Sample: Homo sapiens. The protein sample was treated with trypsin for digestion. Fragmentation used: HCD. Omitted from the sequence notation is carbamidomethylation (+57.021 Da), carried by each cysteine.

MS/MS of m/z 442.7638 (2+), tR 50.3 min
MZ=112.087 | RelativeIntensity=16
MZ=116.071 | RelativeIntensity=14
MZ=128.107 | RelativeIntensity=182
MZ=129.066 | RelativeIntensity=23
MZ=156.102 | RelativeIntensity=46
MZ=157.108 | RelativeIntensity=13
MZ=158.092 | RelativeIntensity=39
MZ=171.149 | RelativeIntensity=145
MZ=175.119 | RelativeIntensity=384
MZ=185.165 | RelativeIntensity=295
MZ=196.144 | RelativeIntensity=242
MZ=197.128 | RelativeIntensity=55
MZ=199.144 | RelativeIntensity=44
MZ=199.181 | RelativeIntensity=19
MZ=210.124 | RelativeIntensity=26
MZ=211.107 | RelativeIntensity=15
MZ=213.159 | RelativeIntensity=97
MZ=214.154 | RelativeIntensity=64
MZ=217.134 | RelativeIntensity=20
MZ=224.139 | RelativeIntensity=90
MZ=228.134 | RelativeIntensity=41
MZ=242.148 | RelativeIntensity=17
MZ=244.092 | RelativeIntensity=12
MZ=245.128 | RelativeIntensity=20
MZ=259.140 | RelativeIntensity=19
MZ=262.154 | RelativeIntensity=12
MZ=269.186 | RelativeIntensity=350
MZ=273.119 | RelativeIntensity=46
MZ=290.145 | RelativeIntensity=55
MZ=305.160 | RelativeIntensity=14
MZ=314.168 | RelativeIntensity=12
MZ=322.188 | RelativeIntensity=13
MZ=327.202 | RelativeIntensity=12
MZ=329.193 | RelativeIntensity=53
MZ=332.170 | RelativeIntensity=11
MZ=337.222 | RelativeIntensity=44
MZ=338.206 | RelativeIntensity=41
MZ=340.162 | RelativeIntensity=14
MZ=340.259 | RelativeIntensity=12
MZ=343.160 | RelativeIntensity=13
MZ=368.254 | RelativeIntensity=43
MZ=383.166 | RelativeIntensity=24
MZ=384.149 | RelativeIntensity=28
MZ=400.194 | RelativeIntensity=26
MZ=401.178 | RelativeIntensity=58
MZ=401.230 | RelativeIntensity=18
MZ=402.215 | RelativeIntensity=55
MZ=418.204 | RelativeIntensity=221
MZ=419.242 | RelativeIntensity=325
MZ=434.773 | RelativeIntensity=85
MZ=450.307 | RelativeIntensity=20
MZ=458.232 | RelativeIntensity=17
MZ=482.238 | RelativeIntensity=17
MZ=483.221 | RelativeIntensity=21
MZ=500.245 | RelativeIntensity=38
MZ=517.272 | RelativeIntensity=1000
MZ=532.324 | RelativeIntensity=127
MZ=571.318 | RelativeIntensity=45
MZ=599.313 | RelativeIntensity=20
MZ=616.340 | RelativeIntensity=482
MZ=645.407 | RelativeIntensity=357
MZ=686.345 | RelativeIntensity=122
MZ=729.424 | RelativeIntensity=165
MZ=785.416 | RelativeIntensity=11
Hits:
1. (ac)-ILVVQDR: 99%
Modifications: acetylation on the N-terminus
Formula: C39H69N11O12
Explained intensity: 65%
Bond coverage: 6 of 6
Source protein: Nucleoside diphosphate-linked moiety X motif 6 (NUDT6, P53370)
Position in protein: 158-164
Species: Homo sapiens
Observed mass: 883.513 Da
Residues the ladder does not order: none
Assignments: 175.119: y1; 290.145: y2; 418.204: y3; 517.272: y4; 259.140: y4++; 616.340: y5; 729.424: y6; 156.102: b1; 269.186: b2; 368.254: b3; 157.108: y1-H2O; 158.092: y1-NH3; 273.119: y2-NH3; 400.194: y3-H2O; 401.178: y3-NH3; 500.245: y4-NH3; 599.313: y5-NH3; 128.107: a1; 340.259: a3; 171.149: internal-VV-CO; 185.165: internal-LV-CO; 199.144: internal-VV; 213.159: internal-LV; 228.134: internal-VQ; 244.092: internal-QD; 327.202: internal-VVQ; 343.160: internal-VQD; 112.087: imm R-NH3